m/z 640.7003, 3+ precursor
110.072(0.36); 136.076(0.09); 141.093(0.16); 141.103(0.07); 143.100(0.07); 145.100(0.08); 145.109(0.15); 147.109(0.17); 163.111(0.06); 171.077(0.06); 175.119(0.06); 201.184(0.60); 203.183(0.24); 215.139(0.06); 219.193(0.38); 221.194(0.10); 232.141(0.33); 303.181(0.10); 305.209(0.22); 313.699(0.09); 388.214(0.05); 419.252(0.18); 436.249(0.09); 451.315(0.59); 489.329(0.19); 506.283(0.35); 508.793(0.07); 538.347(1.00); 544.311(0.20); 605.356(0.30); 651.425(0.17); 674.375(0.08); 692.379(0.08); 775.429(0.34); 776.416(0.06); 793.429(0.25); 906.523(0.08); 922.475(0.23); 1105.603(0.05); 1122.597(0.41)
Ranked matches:
- [+304.2054]-NSVSTLTDFISK[+304.2054] (99%)
PTMs: an iTRAQ 8-plex tag on the N-terminus and an iTRAQ 8-plex tag on K12; Molecular formula: C71[13C]14H142N20[15N]2O27; Backbone bonds with an ion: 10 of 11; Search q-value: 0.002; Protein: SEC63 domain-containing protein (PCOR1329_LOCUS51601, A0ABN9UWB3); Measured neutral mass: 1919.079 Da; Stretches of unproven order: T7-D8
Fragment assignments: 215.139 -> internal TL, 305.209 -> whole tag, 419.252 -> b1, 451.315 -> y1, 506.283 -> b2, 538.347 -> y2, 605.356 -> b3, 651.425 -> y3, 674.375 -> b4-H2O, 692.379 -> b4, 775.429 -> b5-H2O, 776.416 -> b5-NH3, 793.429 -> b5, 906.523 -> b6, 1122.597 -> b8

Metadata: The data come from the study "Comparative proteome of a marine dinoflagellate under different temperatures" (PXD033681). The sample analysed here came from Prorocentrum donghaiense. The protease here was trypsin. MS/MS on Q Exactive, fragmentation by HCD.